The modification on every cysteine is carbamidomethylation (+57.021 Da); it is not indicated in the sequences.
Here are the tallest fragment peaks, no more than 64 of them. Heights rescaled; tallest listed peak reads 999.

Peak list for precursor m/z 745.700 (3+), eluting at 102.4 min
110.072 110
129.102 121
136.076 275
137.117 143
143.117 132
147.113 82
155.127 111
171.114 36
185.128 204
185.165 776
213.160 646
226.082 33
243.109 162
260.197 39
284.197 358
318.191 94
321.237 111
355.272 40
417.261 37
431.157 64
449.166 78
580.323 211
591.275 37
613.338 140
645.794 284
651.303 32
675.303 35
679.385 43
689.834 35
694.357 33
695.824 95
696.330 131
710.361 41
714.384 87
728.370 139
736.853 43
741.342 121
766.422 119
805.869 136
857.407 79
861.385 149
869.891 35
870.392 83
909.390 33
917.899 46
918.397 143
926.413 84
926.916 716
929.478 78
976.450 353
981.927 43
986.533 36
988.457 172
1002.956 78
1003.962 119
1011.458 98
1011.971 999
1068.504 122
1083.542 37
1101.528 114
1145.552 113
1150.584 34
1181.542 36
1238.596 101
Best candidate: VLAVNQENERLMEEYERL (fairly confident, 90%)
Modifications: none | Elemental formula: C95H155N27O33S | Matched intensity: 57% | Backbone bonds with an ion: 8 of 17 | Measured neutral mass: 2234.078 Da | Residues whose order the peaks leave open: N8-E9, R10-L18
What each peak is: 1238.60: y9, 741.34: y11(2+), 805.87: y12(2+), 869.89: y13(2+), 926.92: y14(2+), 976.45: y15(2+), 651.30: y15(3+), 1011.97: y16(2+), 1068.50: y17(2+), 213.16: b2, 284.20: b3, 861.39: y13-NH3(2+), 917.90: y14-H2O(2+), 918.40: y14-NH3(2+), 1002.96: y16-H2O(2+), 185.17: a2, 185.13: internal-LA, 136.08: imm Y

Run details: The sample analysed here came from Homo sapiens. Fragmentation method: HCD.